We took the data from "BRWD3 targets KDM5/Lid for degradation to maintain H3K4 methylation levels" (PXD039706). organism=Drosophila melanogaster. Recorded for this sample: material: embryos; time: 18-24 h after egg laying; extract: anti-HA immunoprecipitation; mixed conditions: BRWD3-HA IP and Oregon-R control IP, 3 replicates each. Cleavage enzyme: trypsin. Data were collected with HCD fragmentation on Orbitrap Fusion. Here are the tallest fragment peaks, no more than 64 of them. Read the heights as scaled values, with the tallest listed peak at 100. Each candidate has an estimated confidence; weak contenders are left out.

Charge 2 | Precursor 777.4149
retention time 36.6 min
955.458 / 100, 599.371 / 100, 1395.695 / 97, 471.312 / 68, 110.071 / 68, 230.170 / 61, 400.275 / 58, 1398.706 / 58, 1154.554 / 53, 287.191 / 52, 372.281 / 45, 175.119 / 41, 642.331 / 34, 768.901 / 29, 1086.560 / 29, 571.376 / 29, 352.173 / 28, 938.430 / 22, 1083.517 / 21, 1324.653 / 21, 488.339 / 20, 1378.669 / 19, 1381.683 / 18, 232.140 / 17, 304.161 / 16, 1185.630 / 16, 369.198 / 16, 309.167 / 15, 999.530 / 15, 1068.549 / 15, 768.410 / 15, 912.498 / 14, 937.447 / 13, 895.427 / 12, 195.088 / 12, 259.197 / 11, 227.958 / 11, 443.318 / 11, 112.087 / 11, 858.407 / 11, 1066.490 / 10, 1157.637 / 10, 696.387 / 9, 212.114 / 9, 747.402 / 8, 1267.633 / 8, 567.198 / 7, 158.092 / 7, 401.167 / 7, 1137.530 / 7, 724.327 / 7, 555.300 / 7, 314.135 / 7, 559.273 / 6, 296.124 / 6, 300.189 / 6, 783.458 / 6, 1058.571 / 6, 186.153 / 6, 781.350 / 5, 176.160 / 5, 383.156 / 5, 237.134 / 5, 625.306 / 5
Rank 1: [TMT6plex]-GIAQPSESSVHGR, near certain
PTMs: a TMT 6/10/11-plex tag on the N-terminus; Chemical formula: C62[13C]4H109N20[15N]O22; Monoisotopic mass: 1552.8161 Da; Bond coverage: 12 of 12
Interpreted peaks: 110.071 (imm. H), 112.087 (imm. R-17), 158.092 (y_1-17), 175.119 (y_1), 195.088 (int. HG), 230.170 (tag ion), 232.140 (y_2), 237.134 (int. VH), 259.197 (a_1), 287.191 (b_1), 296.124 (int. PSE-18), 314.135 (int. PSE), 352.173 (y_3-17), 369.198 (y_3), 372.281 (a_2), 400.275 (b_2), 401.167 (int. PSES), 443.318 (a_3), 471.312 (b_3), 555.300 (y_5), 571.376 (a_4), 599.371 (b_4), 625.306 (y_6-17), 642.331 (y_6), 768.410 (p-18(2+)), 768.901 (p-17(2+)), 783.458 (b_6), 858.407 (y_8), 912.498 (b_7), 937.447 (y_9-18), 938.430 (y_9-17), 955.458 (y_9), 999.530 (b_8), 1058.571 (a_9), 1066.490 (y_10-17), 1068.549 (b_9-18), 1083.517 (y_10), 1086.560 (b_9), 1137.530 (y_11-17), 1154.554 (y_11), 1157.637 (a_10), 1185.630 (b_10), 1267.633 (y_12)